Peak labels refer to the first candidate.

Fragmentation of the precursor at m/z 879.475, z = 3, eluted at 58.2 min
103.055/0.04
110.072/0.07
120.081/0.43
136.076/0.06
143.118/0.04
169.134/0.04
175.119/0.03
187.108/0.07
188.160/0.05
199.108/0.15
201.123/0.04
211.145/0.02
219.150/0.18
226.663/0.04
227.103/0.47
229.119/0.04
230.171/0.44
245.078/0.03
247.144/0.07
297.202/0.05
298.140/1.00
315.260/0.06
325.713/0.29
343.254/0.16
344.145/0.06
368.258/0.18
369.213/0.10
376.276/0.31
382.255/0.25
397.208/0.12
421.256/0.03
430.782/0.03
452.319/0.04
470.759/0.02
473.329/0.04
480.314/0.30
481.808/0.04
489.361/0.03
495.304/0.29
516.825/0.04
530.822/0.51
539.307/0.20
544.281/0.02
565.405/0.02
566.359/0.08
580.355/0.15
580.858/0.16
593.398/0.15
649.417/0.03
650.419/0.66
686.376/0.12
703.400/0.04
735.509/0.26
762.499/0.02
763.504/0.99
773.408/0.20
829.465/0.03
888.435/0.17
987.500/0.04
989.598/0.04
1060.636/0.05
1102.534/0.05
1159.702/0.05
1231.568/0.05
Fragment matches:
- H immonium, 110.072
- F immonium, 120.081
- PE-CO internal, 199.108
- VE-CO internal, 201.123
- IP internal, 211.145
- VF-CO internal, 219.150
- PE internal, 227.103
- VE internal, 229.119
- intact tag, 230.171
- ED internal, 245.078
- VF internal, 247.144
- b3++, 297.202
- PEA internal, 298.140
- a1, 315.260
- b4++, 325.713
- b1, 343.254
- VED internal, 344.145
- y1, 376.276
- b5++, 382.255
- GIPE internal, 397.208
- HLGI internal, 421.256
- b6++, 430.782
- a2, 452.319
- b2, 480.314
- b7++, 495.304
- b8++, 530.822
- y2, 539.307
- PEAVF internal, 544.281
- a3, 565.405
- b9++, 580.355
- b9++ iso1, 580.858
- b3, 593.398
- b4, 650.419
- y3, 686.376
- a5, 735.509
- b5, 763.504
- y4, 773.408
- y5, 888.435
- y6, 987.500
- b7, 989.598
- b8, 1060.636
- y7, 1102.534
- b9, 1159.702
- y8, 1231.568
Putative peptide: (tmt)-LHLGIPEAVFVEDVDSFM(diox)K(tmt)
Confidence in the match: fairly high
Runners-up: none found
Elemental formula: C115[13C]8H192N24[15N]2O35S
Intensity explained: 90%
Backbone bonds with an ion: 17 of 18
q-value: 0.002
Organism: Mus musculus
Residues whose order the peaks leave open: F10-V11

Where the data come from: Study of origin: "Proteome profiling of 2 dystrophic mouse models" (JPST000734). Material from Mus musculus was analysed. Cleavage enzyme: trypsin. Fragmentation: HCD; instrument: Q Exactive.